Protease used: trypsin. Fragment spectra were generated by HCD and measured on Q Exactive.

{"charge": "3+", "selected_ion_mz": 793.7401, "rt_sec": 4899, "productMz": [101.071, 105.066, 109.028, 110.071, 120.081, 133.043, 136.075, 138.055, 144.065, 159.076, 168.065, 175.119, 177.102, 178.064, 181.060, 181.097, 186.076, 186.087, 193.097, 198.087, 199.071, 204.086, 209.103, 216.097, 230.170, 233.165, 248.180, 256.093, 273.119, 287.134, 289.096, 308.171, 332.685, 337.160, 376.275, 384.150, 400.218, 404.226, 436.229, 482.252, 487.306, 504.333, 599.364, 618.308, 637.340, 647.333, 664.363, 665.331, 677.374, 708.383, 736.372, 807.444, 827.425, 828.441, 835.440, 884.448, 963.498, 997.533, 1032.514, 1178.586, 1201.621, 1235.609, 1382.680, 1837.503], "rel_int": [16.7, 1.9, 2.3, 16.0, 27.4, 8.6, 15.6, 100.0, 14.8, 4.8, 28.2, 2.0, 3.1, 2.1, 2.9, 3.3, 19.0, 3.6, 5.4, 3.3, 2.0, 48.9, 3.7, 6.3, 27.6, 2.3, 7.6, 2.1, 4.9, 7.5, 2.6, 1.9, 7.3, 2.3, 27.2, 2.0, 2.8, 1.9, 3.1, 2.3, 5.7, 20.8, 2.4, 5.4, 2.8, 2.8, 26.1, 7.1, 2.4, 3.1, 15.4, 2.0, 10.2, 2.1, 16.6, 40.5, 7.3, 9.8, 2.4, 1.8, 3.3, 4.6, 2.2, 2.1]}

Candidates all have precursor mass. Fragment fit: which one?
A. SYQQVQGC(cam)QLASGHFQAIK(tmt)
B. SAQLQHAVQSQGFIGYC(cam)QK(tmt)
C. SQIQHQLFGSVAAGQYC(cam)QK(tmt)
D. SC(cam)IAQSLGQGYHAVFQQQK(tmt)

Result: B, SAQLQHAVQSQGFIGYC(cam)QK(tmt). Matched b and y ion counts: 1 for A, 20 for B, 7 for C and 2 for D.

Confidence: 0.99
Ion assignments:
  101.071 immonium Q
  110.071 immonium H
  120.081 immonium F
  133.043 immonium C(cam)
  136.075 immonium Y
  159.076 b2
  186.087 int(QG)
  198.087 int(QS-H2O)
  209.103 int(HA)
  216.097 int(QS)
  230.170 intact tag
  273.119 int(SQG)
  287.134 b3
  289.096 int(C(cam)Q)
  308.171 int(HAV)
  332.685 y3 2+
  337.160 int(QHA)
  376.275 y1
  400.218 b4
  436.229 int(QHAV)
  482.252 b9 2+
  487.306 y2-NH3
  504.333 y2
  618.308 b12 2+
  637.340 a6
  664.363 y3
  665.331 b6
  736.372 b7
  807.444 a8
  827.425 y4
  835.440 b8
  884.448 y5
  963.498 b9
  997.533 y6
  1032.514 b10-H2O
  1178.586 b11
  1201.621 y8
  1235.609 b12
  1382.680 b13